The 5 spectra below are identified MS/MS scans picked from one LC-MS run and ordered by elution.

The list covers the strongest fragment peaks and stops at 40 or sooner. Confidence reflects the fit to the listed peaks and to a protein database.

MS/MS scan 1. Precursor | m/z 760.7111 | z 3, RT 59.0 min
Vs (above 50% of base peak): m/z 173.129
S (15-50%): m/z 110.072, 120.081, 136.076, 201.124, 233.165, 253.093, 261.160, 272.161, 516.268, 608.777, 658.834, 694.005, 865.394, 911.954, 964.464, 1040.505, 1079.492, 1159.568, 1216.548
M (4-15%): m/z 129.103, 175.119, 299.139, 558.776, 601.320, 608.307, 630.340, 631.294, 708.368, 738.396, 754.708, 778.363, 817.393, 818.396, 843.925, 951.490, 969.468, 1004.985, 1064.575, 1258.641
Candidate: SIAADHKDLIHDVSFDFHGR [0.99]
Mods: none
Cleavages seen: 13 of 19
Order taken from the database: S1-I2, H6-L9, F17-G19
Peak annotations: 173.129 -> a2; 201.124 -> b2; 865.394 -> y7; 1079.492 -> y9; 516.268 -> y4; 110.072 -> H immonium; 964.464 -> y8; 608.777 -> y10²⁺; 658.834 -> b12²⁺; 1040.505 -> y18²⁺; 272.161 -> b3; 694.005 -> y18³⁺; 253.093 -> int(DH); 911.954 -> y15²⁺; 1216.548 -> y10; 120.081 -> F immonium; 601.320 -> b11²⁺; 778.363 -> y6; 1064.575 -> b10; 708.368 -> b13²⁺; 175.119 -> y1; 1004.985 -> y17²⁺; 969.468 -> y16²⁺; 631.294 -> y5; 951.490 -> b9; 754.708 -> prec-H2O³⁺

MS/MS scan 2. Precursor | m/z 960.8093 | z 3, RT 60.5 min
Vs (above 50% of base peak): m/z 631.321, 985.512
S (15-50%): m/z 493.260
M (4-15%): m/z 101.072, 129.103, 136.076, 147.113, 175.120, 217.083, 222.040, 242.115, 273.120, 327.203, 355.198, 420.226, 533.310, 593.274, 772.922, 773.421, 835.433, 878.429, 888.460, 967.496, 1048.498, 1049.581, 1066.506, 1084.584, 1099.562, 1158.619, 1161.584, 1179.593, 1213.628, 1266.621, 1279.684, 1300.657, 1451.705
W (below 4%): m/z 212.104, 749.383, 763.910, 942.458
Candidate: KQYISEESTLSGQQSEVPGSIPNSWK isolated at M+1 [0.90]
Mods: none
Cleavages seen: 15 of 25
Order taken from the database: K1-Y3, S5-E6, S8-T9, G12-Q13, G19-I21, P22-W25
Peak annotations: 985.512 -> y9; 631.321 -> y5; 493.260 -> y9²⁺; 1179.593 -> b10; 1084.584 -> y10; 129.103 -> y1-H2O; 533.310 -> b4; 1266.621 -> b11; 1161.584 -> b10-H2O; 888.460 -> y8; 1300.657 -> y12; 1451.705 -> b13; 420.226 -> b3; 878.429 -> b7; 1066.506 -> b9; 1213.628 -> y11; 101.072 -> Q immonium; 136.076 -> Y immonium; 217.083 -> int(SE); 1048.498 -> b9-H2O; 147.113 -> y1; 242.115 -> int(PGS); 967.496 -> y9-H2O; 355.198 -> int(PGSI); 273.120 -> int(SGQ); 212.104 -> int(PN); 749.383 -> b6

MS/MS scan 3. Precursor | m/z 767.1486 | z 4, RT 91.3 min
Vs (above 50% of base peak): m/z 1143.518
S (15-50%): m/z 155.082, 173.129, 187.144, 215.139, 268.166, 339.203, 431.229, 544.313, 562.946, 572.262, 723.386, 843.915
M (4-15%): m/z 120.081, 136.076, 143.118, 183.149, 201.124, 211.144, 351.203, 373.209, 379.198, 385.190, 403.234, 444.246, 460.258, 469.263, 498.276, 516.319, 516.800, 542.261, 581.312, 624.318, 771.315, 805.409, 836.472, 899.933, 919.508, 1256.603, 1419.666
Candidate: SLPLQPGMVITIEPGIYIPEDDKDAPEK [0.90]
Mods: none
Cleavages seen: 7 of 27
Order taken from the database: S1-L2, P3-E13, P14-I16, P19-D24, P26-K28
Peak annotations: 1143.518 -> y10; 843.915 -> y15²⁺; 339.203 -> int(PLQ); 173.129 -> a2; 431.229 -> int(PGIY); 572.262 -> y10²⁺; 544.313 -> int(PGIYI); 268.166 -> int(PGI); 562.946 -> y15³⁺; 155.082 -> int(PG); 215.139 -> int(IT); 187.144 -> int(IT-CO); 624.318 -> int(PLQPGM); 201.124 -> b2; 136.076 -> Y immonium; 444.246 -> y4; 1419.666 -> y12; 1256.603 -> y11; 498.276 -> int(PGMVI); 211.144 -> int(LP); 373.209 -> y3; 385.190 -> int(PGMV); 183.149 -> int(LP-CO)

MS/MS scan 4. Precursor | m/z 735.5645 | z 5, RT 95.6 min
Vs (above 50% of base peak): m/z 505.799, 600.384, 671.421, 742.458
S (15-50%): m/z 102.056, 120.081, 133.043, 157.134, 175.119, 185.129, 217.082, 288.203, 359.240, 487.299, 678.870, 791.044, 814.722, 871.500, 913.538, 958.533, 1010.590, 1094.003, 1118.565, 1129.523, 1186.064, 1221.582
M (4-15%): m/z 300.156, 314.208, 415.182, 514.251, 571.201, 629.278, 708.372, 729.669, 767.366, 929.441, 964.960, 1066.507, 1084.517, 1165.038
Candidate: LADDVDLEQVANETHGHVGADLAALC(cam)SEAALQAIR isolated at M+1 [0.90]
Mods: carbamidomethylation on C26
Cleavages seen: 19 of 34
Order taken from the database: L1-A2, L7-D21
Peak annotations: 671.421 -> y6; 742.458 -> y7; 600.384 -> y5; 157.134 -> a2; 487.299 -> y4; 185.129 -> b2; 958.533 -> y9; 133.043 -> C(cam) immonium; 1221.582 -> b24²⁺; 175.119 -> y1; 791.044 -> b23³⁺; 359.240 -> y3; 1094.003 -> b21²⁺; 814.722 -> b24³⁺; 871.500 -> y8; 1186.064 -> b23²⁺; 288.203 -> y2; 102.056 -> E immonium; 1118.565 -> y10; 217.082 -> int(SE); 415.182 -> b4; 514.251 -> b5; 767.366 -> b22³⁺; 300.156 -> b3; 729.669 -> b21³⁺; 629.278 -> b6

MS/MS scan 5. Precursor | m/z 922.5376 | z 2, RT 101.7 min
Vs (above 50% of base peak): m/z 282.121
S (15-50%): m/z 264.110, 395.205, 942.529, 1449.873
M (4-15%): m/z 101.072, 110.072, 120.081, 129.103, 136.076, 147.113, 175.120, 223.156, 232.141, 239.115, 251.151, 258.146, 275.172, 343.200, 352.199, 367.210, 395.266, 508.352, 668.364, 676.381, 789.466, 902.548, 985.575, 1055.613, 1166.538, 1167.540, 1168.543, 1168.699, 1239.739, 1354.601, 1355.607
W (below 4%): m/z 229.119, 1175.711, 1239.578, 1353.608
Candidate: (carb)-THLPLALLPQTLLDQK [0.99]
Mods: carbamylation on the N-terminus
Cleavages seen: 8 of 15
Order taken from the database: T1-H2, P4-L5, P9-D14
Peak annotations: 282.121 -> b2; 395.205 -> b3; 1449.873 -> y13; 942.529 -> y8; 264.110 -> b2-H2O; 367.210 -> a3; 110.072 -> H immonium; 251.151 -> int(HL); 668.364 -> int(PQTLLD); 1055.613 -> y9; 789.466 -> b7; 395.266 -> int(LPLA); 902.548 -> b8; 508.352 -> int(PLALL); 258.146 -> y2-NH3; 129.103 -> y1-H2O; 343.200 -> int(QTL); 275.172 -> y2; 676.381 -> b6; 223.156 -> int(HL-CO); 101.072 -> Q immonium; 147.113 -> y1; 1168.699 -> y10; 1239.739 -> y11; 229.119 -> int(LD)

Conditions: Origin (species): Homo sapiens. Recorded for this sample: material: bladder tissue; method: LC-MS/MS, Q Exactive HF. Cleaved with trypsin. Fragmentation was done with HCD.